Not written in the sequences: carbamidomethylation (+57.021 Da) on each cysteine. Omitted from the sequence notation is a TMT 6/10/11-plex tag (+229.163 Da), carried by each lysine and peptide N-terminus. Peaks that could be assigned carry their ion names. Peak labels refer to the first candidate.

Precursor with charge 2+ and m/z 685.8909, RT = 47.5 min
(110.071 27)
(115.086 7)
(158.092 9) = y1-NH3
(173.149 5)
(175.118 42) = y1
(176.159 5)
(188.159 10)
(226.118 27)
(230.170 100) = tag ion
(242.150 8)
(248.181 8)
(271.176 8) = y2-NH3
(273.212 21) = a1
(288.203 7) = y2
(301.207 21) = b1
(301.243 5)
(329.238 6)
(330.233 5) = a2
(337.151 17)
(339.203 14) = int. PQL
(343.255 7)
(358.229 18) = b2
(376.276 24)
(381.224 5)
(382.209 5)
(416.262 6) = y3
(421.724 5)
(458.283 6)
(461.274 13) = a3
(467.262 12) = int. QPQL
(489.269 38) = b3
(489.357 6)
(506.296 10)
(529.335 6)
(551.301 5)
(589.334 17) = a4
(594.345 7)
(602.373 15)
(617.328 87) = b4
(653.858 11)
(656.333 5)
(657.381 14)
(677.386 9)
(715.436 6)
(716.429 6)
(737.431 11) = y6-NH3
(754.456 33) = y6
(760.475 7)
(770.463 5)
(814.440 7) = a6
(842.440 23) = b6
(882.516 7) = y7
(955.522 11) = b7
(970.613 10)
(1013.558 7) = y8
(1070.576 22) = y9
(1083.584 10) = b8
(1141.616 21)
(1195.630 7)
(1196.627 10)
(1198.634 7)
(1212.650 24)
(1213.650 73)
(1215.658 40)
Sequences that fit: {"AGMQPQLQIR": "99%"}
Bonds covered: 8 of 9
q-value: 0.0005
Precursor neutral mass: 1369.767 Da

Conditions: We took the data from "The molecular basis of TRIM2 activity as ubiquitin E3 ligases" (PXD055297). Species listed for the study: Homo sapiens and Mus musculus. Cleaved with trypsin. MS/MS fragmentation: HCD.